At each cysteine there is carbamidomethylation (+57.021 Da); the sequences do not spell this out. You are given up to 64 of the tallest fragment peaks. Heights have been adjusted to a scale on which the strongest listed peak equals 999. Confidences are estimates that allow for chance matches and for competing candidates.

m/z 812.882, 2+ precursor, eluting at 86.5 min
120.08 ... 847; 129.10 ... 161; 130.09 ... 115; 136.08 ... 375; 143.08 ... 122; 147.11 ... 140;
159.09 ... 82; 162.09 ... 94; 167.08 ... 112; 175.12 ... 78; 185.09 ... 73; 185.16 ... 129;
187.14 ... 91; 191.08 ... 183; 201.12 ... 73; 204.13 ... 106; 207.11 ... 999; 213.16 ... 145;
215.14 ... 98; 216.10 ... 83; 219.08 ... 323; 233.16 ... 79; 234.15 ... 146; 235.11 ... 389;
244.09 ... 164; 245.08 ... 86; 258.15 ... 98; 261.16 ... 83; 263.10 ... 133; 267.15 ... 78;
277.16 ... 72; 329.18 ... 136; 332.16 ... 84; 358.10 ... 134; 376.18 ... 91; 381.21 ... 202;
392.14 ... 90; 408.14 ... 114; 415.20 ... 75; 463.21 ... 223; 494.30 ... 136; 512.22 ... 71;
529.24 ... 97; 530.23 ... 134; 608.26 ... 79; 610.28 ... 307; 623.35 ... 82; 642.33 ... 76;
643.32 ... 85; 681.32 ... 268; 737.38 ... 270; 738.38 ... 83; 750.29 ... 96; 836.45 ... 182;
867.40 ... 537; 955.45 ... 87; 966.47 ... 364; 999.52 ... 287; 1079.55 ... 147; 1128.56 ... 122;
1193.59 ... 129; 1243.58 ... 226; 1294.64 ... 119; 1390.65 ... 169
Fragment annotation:
ion	m/z
y1 +K	147.11
y2 +S	234.15
y3 +F	381.21
y4 +L	494.30
y6 +NE	737.38
y7 +V	836.45
y8 +Y	999.52
y9 +E	1128.56
y10 +D	1243.58
y11 +F	1390.65
b2 +SF	235.11
y1-H2O	129.10
y1-NH3	130.09
a2	207.11
NE-CO internal	216.10
LF-CO internal	233.16
NE internal	244.09
DE internal	245.08
LF internal	261.16
FD internal	263.10
FDE internal	392.14
DEY internal	408.14
immonium F	120.08
immonium Y	136.08
First choice: SFFDEYVNELFSK - 0.99
Calculated monoisotopic mass: 1623.7457 Da; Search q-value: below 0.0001; Measured neutral mass: 1623.749 Da; Residues the ladder does not order: S1-F2, N8-E9
Apparently also in the isolation window: SMLTNLVWAFSGDGK (2+, m/z 813.41): y2 204.13, b2 219.08, b3 332.16, y4 376.18, y5 463.21, y6 610.28, y7 681.32, y8 867.40, y9 966.47, y10 1079.55, y11 1193.59, y12 1294.64

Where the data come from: Digested with trypsin. Fragmentation = HCD.